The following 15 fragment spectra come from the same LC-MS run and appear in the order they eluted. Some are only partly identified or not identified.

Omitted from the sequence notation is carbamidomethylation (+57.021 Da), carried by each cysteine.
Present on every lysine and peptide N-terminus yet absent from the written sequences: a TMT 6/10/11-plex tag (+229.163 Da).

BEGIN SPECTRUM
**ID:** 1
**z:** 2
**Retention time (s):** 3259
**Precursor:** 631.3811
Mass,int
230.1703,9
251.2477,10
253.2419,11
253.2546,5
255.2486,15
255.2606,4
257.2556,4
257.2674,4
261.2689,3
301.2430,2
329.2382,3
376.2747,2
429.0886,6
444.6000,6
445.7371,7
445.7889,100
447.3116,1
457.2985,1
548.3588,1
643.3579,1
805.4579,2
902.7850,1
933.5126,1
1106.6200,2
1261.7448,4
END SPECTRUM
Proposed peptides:
* VQGEATAK [0.90]
Modifications: only the fixed ones
Explained intensity: 14%
Precursor neutral mass: 1260.748 Da
Matched peaks: 230.1703 is tag ion, 301.2430 is a1, 329.2382 is b1, 376.2747 is y1, 447.3116 is y2, 457.2985 is b2, 548.3588 is y3, 643.3579 is b4, 805.4579 is y6, 933.5126 is y7, 1261.7448 is precursor

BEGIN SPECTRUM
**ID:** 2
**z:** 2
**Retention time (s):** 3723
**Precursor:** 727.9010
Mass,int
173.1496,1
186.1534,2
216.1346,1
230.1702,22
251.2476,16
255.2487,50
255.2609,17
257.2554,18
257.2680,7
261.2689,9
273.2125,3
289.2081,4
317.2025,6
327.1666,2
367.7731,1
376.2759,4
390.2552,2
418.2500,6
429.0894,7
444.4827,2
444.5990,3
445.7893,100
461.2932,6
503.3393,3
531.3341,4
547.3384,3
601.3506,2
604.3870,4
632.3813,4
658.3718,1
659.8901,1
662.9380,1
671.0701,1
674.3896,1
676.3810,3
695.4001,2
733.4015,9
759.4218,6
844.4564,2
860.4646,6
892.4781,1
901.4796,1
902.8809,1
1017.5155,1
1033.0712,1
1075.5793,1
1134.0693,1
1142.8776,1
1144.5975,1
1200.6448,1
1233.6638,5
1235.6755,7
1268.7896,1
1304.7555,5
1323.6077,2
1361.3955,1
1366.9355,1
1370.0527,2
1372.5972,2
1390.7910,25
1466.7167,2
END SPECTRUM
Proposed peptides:
* STLTM(+15.99)EGNK [0.90]
Modifications: oxidation on M5
Explained intensity: 20%
From protein: Cellular retinoic acid-binding protein 1 (A0A3Q2DP56)
Species: Cyprinodon variegatus
Precursor neutral mass: 1453.787 Da
Matched peaks: 230.1702 is tag ion, 289.2081 is a1, 317.2025 is b1, 376.2759 is y1, 390.2552 is a2, 418.2500 is b2, 503.3393 is a3, 531.3341 is b3, 547.3384 is y3, 604.3870 is a4, 632.3813 is b4, 658.3718 is y4-H2O, 676.3810 is y4, 759.4218 is y5-CH4SO, 844.4564 is b6-CH4SO, 860.4646 is y6-CH4SO, 901.4796 is b7-CH4SO

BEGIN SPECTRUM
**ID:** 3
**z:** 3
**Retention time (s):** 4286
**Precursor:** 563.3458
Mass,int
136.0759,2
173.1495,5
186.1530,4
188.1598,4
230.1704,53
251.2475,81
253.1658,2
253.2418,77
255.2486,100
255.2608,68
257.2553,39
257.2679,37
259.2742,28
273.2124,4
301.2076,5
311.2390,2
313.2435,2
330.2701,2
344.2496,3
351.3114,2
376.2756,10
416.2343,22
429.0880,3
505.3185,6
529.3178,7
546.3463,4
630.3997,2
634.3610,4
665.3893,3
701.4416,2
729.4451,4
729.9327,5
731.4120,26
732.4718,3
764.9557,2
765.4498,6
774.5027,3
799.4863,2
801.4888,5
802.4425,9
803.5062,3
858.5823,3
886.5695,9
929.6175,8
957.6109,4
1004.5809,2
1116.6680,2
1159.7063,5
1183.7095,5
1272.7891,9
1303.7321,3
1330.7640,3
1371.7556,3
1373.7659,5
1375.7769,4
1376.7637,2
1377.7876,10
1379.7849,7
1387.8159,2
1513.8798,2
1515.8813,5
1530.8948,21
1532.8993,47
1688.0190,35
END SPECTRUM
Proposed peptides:
* ADIKAPEEK [0.99]
Modifications: only the fixed ones
Explained intensity: 27%
Precursor neutral mass: 1687.016 Da
Matched peaks: 230.1704 is tag ion, 253.1658 is y2²⁺, 273.2124 is a1, 301.2076 is b1, 376.2756 is y1, 416.2343 is b2, 505.3185 is y2, 529.3178 is b3, 634.3610 is y3, 731.4120 is y4, 802.4425 is y5, 858.5823 is a4, 886.5695 is b4, 929.6175 is a5, 957.6109 is b5, 1159.7063 is y6, 1183.7095 is b7, 1272.7891 is y7, 1387.8159 is y8, 1688.0190 is precursor

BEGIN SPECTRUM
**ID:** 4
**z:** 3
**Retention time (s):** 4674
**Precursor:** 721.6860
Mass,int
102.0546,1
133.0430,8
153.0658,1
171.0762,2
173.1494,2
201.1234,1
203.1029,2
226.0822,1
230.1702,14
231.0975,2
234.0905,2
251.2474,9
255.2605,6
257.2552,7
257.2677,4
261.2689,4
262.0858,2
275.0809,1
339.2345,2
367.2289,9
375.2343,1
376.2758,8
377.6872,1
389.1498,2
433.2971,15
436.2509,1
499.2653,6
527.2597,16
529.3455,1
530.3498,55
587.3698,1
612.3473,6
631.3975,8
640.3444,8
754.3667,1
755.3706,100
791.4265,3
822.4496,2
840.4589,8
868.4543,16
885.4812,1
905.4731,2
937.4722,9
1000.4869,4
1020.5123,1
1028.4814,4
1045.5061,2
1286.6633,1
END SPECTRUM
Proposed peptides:
* HCLDICTENCTPGK [0.99]
Modifications: only the fixed ones
Explained intensity: 83%
Precursor neutral mass: 2162.036 Da
Matched peaks: 102.0546 is imm(E), 133.0430 is imm(C(cam)), 203.1029 is internal TE-CO, 230.1702 is tag ion, 231.0975 is internal TE, 234.0905 is internal CT-CO, 262.0858 is internal CT, 275.0809 is internal NC, 339.2345 is a1, 367.2289 is b1, 376.2758 is y1, 389.1498 is internal CLD, 433.2971 is y2, 499.2653 is a2, 527.2597 is b2, 530.3498 is y3, 612.3473 is a3, 631.3975 is y4, 640.3444 is b3, 755.3706 is b4, 791.4265 is y5, 840.4589 is a5, 868.4543 is b5, 905.4731 is y6, 1000.4869 is a6, 1028.4814 is b6

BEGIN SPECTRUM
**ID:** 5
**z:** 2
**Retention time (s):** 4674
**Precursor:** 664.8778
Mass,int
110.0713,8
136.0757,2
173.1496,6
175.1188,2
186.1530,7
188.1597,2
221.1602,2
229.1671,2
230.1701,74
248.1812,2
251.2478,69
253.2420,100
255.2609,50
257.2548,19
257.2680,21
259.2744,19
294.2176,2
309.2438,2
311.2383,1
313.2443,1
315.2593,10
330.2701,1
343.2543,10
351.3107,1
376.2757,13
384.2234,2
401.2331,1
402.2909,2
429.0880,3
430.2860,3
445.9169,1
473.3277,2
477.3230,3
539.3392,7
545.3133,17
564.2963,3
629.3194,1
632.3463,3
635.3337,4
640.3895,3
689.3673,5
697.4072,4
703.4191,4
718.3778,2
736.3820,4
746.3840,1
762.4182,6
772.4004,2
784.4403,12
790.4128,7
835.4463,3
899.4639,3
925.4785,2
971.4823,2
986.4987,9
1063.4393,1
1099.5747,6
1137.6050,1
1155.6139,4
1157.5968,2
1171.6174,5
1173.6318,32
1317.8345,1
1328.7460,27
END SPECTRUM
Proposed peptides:
* LSDSGTYK [0.99]
Modifications: only the fixed ones
Explained intensity: 35%
From protein: Basement membrane-specific heparan sulfate proteoglycan core protein-like (A0A3Q2DKG6)
Species: Cyprinodon variegatus
Precursor neutral mass: 1327.741 Da
Matched peaks: 136.0757 is imm(Y), 230.1701 is tag ion, 315.2593 is a1, 343.2543 is b1, 376.2757 is y1, 402.2909 is a2, 430.2860 is b2, 539.3392 is y2, 545.3133 is b3, 632.3463 is b4, 640.3895 is y3, 689.3673 is b5, 697.4072 is y4, 762.4182 is a6, 772.4004 is b6-H2O, 784.4403 is y5, 790.4128 is b6, 899.4639 is y6, 986.4987 is y7, 1328.7460 is precursor

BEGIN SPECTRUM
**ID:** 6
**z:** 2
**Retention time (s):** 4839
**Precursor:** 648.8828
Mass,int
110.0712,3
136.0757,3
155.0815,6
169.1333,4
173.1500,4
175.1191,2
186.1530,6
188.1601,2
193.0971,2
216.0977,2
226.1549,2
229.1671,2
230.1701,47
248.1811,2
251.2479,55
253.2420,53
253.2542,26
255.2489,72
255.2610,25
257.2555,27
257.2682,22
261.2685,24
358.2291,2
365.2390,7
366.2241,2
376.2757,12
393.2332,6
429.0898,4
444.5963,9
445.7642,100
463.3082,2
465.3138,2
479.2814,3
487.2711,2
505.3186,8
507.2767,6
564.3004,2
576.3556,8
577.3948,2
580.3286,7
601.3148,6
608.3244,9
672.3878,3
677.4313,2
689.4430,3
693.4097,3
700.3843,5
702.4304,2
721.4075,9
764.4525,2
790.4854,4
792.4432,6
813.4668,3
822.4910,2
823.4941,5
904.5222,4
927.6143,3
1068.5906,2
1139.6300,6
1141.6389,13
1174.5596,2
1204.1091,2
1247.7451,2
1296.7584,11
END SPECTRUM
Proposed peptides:
* YNTLAEK [0.90]
Modifications: only the fixed ones
Explained intensity: 23%
From protein: Low density lipoprotein receptor-related protein associated protein 1 (A0A3Q2E5P7)
Species: Cyprinodon variegatus
Precursor neutral mass: 1295.751 Da
Matched peaks: 136.0757 is imm(Y), 230.1701 is tag ion, 365.2390 is a1, 376.2757 is y1, 393.2332 is b1, 479.2814 is a2, 505.3186 is y2, 507.2767 is b2, 576.3556 is y3, 580.3286 is a3, 608.3244 is b3, 689.4430 is y4, 693.4097 is a4, 721.4075 is b4, 764.4525 is a5, 790.4854 is y5, 792.4432 is b5, 904.5222 is y6, 1296.7584 is precursor

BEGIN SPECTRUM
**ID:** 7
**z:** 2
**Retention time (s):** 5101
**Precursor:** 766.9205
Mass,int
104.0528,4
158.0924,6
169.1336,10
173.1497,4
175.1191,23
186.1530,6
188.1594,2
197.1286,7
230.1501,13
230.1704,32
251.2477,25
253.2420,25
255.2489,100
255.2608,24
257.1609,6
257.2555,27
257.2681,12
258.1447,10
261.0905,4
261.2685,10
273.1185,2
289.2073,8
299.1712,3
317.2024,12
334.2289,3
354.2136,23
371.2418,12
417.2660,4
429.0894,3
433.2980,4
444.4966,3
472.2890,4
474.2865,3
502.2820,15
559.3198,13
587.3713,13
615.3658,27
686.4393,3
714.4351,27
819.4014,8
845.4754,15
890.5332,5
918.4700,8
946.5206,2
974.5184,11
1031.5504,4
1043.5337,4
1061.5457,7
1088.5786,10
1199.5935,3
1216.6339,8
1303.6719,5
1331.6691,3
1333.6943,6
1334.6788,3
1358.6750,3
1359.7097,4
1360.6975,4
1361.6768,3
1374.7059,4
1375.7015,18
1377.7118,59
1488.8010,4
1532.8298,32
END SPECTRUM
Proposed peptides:
* SQGIVMESTPVR [0.99]
Modifications: only the fixed ones
Explained intensity: 46%
Precursor neutral mass: 1531.826 Da
Matched peaks: 104.0528 is imm(M), 158.0924 is y1-NH3, 175.1191 is y1, 230.1704 is tag ion, 257.1609 is y2-NH3, 289.2073 is a1, 299.1712 is internal QGI, 317.2024 is b1, 354.2136 is y3-NH3, 371.2418 is y3, 417.2660 is a2, 472.2890 is y4, 474.2865 is a3, 502.2820 is b3, 559.3198 is y5, 587.3713 is a4, 615.3658 is b4, 686.4393 is a5, 714.4351 is b5, 819.4014 is y7, 845.4754 is b6, 918.4700 is y8, 946.5206 is a7, 974.5184 is b7, 1031.5504 is y9, 1043.5337 is b8-H2O, 1061.5457 is b8, 1088.5786 is y10, 1216.6339 is y11, 1532.8298 is precursor

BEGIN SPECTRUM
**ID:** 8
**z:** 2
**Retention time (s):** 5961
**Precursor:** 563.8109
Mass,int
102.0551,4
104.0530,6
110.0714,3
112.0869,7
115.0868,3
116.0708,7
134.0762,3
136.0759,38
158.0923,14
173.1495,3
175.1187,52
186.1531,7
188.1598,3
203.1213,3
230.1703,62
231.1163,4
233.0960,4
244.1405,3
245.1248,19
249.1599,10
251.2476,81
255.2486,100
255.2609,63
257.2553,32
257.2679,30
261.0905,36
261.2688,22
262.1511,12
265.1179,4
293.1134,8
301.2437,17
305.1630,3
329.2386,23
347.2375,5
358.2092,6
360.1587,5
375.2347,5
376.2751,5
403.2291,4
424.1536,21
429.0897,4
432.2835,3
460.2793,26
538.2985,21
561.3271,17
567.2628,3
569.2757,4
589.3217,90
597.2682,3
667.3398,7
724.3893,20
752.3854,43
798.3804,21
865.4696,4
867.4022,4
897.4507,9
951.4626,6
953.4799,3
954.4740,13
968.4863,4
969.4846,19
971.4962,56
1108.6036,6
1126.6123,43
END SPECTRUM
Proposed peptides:
* VMEYISR [0.99]
Modifications: only the fixed ones
Explained intensity: 50%
Precursor neutral mass: 1125.607 Da
Matched peaks: 102.0551 is imm(E), 104.0530 is imm(M), 112.0869 is imm(R-NH3), 136.0759 is imm(Y), 158.0923 is y1-NH3, 175.1187 is y1, 230.1703 is tag ion, 244.1405 is y2-H2O, 245.1248 is y2-NH3, 262.1511 is y2, 301.2437 is a1, 329.2386 is b1, 358.2092 is y3-NH3, 375.2347 is y3, 424.1536 is internal MEY, 432.2835 is a2, 460.2793 is b2, 538.2985 is y4, 561.3271 is a3, 589.3217 is b3, 667.3398 is y5, 724.3893 is a4, 752.3854 is b4, 798.3804 is y6, 865.4696 is b5, 1126.6123 is precursor

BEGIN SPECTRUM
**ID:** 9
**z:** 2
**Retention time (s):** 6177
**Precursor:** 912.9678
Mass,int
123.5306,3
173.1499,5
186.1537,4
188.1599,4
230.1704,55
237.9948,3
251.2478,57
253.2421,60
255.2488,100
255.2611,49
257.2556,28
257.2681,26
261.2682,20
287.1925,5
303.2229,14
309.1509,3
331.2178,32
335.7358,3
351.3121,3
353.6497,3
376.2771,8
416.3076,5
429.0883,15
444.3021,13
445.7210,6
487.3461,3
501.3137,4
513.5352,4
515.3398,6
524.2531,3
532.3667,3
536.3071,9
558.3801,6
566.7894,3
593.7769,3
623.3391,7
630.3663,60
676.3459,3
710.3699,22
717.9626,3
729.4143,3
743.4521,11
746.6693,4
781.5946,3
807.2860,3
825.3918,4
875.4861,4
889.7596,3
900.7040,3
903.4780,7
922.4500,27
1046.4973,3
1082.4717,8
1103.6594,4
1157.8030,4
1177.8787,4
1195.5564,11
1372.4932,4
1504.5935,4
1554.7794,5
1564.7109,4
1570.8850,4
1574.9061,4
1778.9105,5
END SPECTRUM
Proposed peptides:
* TIADLCPDSSCK [0.99]
Modifications: only the fixed ones
Explained intensity: 38%
Precursor neutral mass: 1823.921 Da
Matched peaks: 230.1704 is tag ion, 303.2229 is a1, 331.2178 is b1, 376.2771 is y1, 416.3076 is a2, 444.3021 is b2, 487.3461 is a3, 515.3398 is b3, 536.3071 is y2, 623.3391 is y3, 630.3663 is b4, 710.3699 is y4, 743.4521 is b5, 825.3918 is y5, 875.4861 is a6, 903.4780 is b6, 922.4500 is y6, 1082.4717 is y7, 1195.5564 is y8

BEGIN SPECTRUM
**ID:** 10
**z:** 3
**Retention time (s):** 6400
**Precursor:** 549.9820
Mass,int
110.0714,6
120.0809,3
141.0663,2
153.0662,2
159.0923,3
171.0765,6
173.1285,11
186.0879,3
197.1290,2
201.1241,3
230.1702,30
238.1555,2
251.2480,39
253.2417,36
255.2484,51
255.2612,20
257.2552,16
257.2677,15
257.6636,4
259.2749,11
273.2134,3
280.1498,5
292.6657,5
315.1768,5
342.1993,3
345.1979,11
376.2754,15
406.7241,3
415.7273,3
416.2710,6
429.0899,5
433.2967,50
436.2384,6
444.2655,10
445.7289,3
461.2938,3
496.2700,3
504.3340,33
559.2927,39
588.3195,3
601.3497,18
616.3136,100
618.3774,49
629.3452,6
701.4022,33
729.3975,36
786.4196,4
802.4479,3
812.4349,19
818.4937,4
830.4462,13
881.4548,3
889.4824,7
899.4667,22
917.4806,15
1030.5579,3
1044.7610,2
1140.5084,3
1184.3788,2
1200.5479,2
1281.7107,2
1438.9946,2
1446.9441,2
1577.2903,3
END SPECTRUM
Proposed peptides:
* DVDGLTSINAGK [0.99]
Modifications: only the fixed ones
Explained intensity: 64%
Precursor neutral mass: 1646.924 Da
Matched peaks: 173.1285 is internal SI-CO, 186.0879 is internal NA, 201.1241 is internal SI, 230.1702 is tag ion, 345.1979 is b1, 376.2754 is y1, 416.2710 is a2, 433.2967 is y2, 444.2655 is b2, 504.3340 is y3, 559.2927 is b3, 588.3195 is a4, 601.3497 is y4-NH3, 616.3136 is b4, 618.3774 is y4, 701.4022 is a5, 729.3975 is b5, 802.4479 is a6, 812.4349 is b6-H2O, 818.4937 is y6, 830.4462 is b6, 889.4824 is a7, 899.4667 is b7-H2O, 917.4806 is b7, 1030.5579 is b8

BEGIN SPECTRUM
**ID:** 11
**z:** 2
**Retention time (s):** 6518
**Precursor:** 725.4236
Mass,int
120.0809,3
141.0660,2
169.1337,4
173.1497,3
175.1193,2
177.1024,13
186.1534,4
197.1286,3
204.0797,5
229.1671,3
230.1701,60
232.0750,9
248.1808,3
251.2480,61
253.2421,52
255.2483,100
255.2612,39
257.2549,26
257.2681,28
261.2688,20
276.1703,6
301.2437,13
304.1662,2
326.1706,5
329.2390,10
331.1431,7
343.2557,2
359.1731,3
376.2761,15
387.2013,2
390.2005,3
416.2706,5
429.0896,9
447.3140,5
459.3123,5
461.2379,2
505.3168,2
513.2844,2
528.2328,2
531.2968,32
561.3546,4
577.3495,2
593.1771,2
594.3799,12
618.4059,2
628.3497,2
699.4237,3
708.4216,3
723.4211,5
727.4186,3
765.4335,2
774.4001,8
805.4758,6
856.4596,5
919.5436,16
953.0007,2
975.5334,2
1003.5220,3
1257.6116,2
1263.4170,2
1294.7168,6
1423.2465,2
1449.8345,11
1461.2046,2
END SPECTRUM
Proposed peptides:
* VSDPVEFAK [0.99]
Modifications: only the fixed ones
Explained intensity: 31%
From protein: Si:ch211-156b7.4 (A0A3Q2EFX4)
Species: Cyprinodon variegatus
Precursor neutral mass: 1448.833 Da
Matched peaks: 120.0809 is imm(F), 230.1701 is tag ion, 301.2437 is a1, 326.1706 is internal PVE, 329.2390 is b1, 376.2761 is y1, 416.2706 is b2, 447.3140 is y2, 513.2844 is b3-H2O, 531.2968 is b3, 577.3495 is y3-NH3, 594.3799 is y3, 628.3497 is b4, 699.4237 is a5, 723.4211 is y4, 727.4186 is b5, 856.4596 is b6, 919.5436 is y6, 975.5334 is a7, 1003.5220 is b7, 1449.8345 is precursor

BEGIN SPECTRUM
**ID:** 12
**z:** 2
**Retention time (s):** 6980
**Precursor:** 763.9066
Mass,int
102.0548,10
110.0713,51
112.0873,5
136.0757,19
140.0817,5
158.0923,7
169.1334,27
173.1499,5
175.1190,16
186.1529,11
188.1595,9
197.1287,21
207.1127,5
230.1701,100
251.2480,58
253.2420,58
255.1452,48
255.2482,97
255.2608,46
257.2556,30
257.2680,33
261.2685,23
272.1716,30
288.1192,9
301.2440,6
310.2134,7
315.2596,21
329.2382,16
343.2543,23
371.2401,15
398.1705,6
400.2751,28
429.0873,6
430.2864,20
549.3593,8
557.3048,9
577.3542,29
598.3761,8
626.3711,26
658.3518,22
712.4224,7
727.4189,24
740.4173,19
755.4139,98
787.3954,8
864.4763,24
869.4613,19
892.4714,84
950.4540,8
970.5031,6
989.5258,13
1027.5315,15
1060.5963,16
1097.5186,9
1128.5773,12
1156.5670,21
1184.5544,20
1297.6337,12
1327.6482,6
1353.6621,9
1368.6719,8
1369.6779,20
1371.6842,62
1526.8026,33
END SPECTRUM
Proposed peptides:
* LSFYETGEVPR [0.99]
Modifications: only the fixed ones
Explained intensity: 38%
Precursor neutral mass: 1525.799 Da
Matched peaks: 102.0548 is imm(E), 112.0873 is imm(R-NH3), 136.0757 is imm(Y), 158.0923 is y1-NH3, 175.1190 is y1, 230.1701 is tag ion, 255.1452 is y2-NH3, 272.1716 is y2, 288.1192 is internal ETG, 315.2596 is a1, 343.2543 is b1, 371.2401 is y3, 398.1705 is internal SFY, 430.2864 is b2, 549.3593 is a3, 557.3048 is y5, 577.3542 is b3, 658.3518 is y6, 712.4224 is a4, 740.4173 is b4, 787.3954 is y7, 869.4613 is b5, 950.4540 is y8, 970.5031 is b6, 1027.5315 is b7, 1097.5186 is y9, 1128.5773 is a8, 1156.5670 is b8, 1184.5544 is y10, 1526.8026 is precursor

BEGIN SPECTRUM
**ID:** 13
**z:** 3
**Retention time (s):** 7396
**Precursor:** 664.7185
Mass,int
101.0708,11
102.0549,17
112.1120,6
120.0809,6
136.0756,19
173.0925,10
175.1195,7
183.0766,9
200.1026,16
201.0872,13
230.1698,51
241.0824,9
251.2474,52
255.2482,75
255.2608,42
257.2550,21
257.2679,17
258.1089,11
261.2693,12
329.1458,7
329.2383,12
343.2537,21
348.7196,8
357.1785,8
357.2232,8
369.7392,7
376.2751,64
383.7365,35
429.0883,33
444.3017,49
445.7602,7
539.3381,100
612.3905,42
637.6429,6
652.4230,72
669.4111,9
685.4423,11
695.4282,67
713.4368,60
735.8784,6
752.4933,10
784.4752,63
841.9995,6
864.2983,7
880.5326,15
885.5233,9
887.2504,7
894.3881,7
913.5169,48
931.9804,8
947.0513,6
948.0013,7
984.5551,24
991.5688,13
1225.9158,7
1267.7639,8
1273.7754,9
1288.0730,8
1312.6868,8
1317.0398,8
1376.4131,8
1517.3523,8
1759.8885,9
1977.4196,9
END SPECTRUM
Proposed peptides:
* LTPATAEAQEVIYK [0.99]
Modifications: only the fixed ones
Explained intensity: 61%
From protein: Ethanolamine-phosphate phospho-lyase (A0A3Q2GM32)
Species: Cyprinodon variegatus
Precursor neutral mass: 1991.134 Da
Matched peaks: 101.0708 is imm(Q), 102.0549 is imm(E), 136.0756 is imm(Y), 173.0925 is internal AT, 183.0766 is internal AE-H2O, 200.1026 is internal AQ, 201.0872 is internal AE, 230.1698 is tag ion, 258.1089 is internal QE, 329.1458 is internal EAQ, 343.2537 is b1, 357.1785 is internal QEV, 376.2751 is y1, 444.3017 is b2, 539.3381 is y2, 612.3905 is b4, 652.4230 is y3, 685.4423 is a5, 695.4282 is b5-H2O, 713.4368 is b5, 784.4752 is b6, 880.5326 is y5, 885.5233 is a7, 913.5169 is b7, 984.5551 is b8, 991.5688 is y6-NH3

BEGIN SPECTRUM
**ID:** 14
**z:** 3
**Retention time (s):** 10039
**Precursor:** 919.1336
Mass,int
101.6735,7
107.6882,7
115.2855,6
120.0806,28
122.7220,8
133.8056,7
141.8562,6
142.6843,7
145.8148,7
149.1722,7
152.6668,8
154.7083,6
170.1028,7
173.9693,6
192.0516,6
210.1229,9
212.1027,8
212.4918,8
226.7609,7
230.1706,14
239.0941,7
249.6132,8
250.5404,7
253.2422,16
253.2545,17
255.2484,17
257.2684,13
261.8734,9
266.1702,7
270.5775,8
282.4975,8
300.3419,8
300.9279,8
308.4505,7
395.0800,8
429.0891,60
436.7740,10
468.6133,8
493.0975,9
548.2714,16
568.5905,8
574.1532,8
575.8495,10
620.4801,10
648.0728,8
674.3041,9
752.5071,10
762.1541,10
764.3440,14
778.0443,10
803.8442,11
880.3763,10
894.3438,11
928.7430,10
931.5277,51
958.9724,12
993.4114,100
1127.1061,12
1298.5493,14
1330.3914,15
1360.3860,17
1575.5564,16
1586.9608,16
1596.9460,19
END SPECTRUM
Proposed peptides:
* ASCTDNDFASALASALPEESLK [0.60]
Precursor neutral mass: 2754.379 Da
Matched peaks: 120.0806 is imm(F), 230.1706 is tag ion, 548.2714 is b3, 764.3440 is b5, 931.5277 is y6, 993.4114 is b7, 1298.5493 is b10

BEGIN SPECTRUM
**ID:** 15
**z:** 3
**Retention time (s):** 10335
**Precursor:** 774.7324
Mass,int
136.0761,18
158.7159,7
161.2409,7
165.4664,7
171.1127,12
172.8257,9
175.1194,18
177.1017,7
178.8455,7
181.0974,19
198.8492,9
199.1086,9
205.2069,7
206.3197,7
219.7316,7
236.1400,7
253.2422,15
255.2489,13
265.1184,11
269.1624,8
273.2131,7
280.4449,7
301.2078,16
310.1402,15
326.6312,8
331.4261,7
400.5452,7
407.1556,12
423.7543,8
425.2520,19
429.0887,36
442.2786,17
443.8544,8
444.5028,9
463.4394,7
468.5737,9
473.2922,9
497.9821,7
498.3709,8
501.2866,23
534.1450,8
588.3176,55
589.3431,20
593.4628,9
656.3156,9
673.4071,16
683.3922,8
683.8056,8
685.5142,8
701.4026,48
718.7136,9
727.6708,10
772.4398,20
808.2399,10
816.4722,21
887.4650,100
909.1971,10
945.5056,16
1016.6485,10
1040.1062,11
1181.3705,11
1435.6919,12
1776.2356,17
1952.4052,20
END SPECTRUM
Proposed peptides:
* AAESLADPTEYENLFPGLR [0.99]
Modifications: only the fixed ones
Explained intensity: 53%
From protein: Coatomer subunit beta' (A0A3Q2EGM5)
Species: Cyprinodon variegatus
Precursor neutral mass: 2321.175 Da
Matched peaks: 136.0761 is imm(Y), 171.1127 is internal GL, 175.1194 is y1, 181.0974 is internal PT-H2O, 199.1086 is internal PT, 273.2131 is a1, 301.2078 is b1, 407.1556 is internal YEN, 425.2520 is y4-NH3, 442.2786 is y4, 473.2922 is a3, 501.2866 is b3, 588.3176 is b4, 589.3431 is y5, 673.4071 is a5, 683.3922 is b5-H2O, 701.4026 is b5, 772.4398 is b6, 816.4722 is y7, 887.4650 is b7, 945.5056 is y8

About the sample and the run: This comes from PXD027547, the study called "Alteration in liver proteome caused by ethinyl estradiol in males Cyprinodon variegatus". Sample from Cyprinodon variegatus. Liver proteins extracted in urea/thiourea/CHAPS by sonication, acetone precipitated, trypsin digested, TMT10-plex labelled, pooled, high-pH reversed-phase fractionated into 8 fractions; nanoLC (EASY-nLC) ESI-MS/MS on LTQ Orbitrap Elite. Recorded for this sample: run type: fraction series; material: liver; sex: male; TMT mix: 5 ethinyl estradiol 100 ng/L pools and 5 solvent control (DMSO) pools; time: 7 days exposure. Peptides were produced with trypsin as the protease. Acquisition was done on LTQ Orbitrap Elite.